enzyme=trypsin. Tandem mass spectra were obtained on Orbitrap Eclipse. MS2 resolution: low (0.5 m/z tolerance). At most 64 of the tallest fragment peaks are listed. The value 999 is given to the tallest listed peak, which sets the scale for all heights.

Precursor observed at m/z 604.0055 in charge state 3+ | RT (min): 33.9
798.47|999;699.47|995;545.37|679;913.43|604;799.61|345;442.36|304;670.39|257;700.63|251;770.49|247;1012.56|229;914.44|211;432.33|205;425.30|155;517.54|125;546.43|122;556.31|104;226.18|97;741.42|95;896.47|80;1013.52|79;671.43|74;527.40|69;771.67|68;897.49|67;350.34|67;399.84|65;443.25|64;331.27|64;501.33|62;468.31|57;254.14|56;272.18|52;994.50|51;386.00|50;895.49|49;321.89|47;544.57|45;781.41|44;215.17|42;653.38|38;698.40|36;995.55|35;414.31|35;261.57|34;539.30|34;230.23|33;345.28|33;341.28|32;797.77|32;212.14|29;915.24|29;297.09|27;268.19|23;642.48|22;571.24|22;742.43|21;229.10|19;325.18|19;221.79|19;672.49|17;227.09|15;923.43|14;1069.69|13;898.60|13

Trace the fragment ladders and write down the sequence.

The precursor at m/z 604.0055 with charge 3+ has a neutral mass of 1808.995 Da.

Start at 19.018 (water plus a proton) and follow the y series from the C-terminus:
y ion 345.28: +326.26 = tentatively Y + Y
y ion 442.36: +97.08 = P
y ion 556.31: +113.95 = N
y ion 670.39: +114.08 = N
y ion 741.42: +71.03 = A
y ion 913.43: +172.01 = maybe A + T, or D + G; order not shown
Delta mass, final y ion to intact peptide (MH+): 896.57 = a gap of unknown composition

Reading the b ions from the N-terminus, with a proton (1.007) as the start:
b1 331.27: +330.26 = T with the terminal +229.16
b2 432.33: +101.06 = T
b3 545.37: +113.04 = L/I
b4 642.48: +97.11 = P
b5 699.47: +56.99 = G
b ion 1069.69: +370.22 = a gap of unknown composition

Between the cleavages of b 699.47 and y 913.43, by the precursor mass: 198.11 = maybe P + T, or V + V; order not shown

So far the sequence reads (+229.16)-TTLPG{198.11}{172.01}ANNP{326.26}, with masses in place of the unread parts. L stands for leucine or isoleucine, which have the same mass.

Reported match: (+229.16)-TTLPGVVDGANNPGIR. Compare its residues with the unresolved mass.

VV weighs 198.137, for the gap of 198.11.
DG weighs 172.048, for the gap of 172.01.
GIR weighs 326.207, for the gap of 326.26.
Whole peptide: calculated 1808.995 Da, measured 1808.995.

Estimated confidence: confident, 99%
Matched peaks: y8 or b6 (798.47), b5 (699.47), b3 (545.37), y9 (913.43), y4 (442.36), y6 (670.39), b5 13C (700.63), a6 (770.49), y10 or b8 (1012.56), y9 13C (914.44), b2 (432.33), y4-NH3 (425.30), b3 13C (546.43), y5 (556.31), y7 (741.42), y9-NH3 (896.47), b3-H2O (527.40), y4 13C (443.25), b1 (331.27), y9-H2O (895.49), y6-NH3 (653.38), b2-H2O (414.31), y5-NH3 (539.30), y3 (345.28), b4 (642.48), y7 13C (742.43), b9 (1069.69)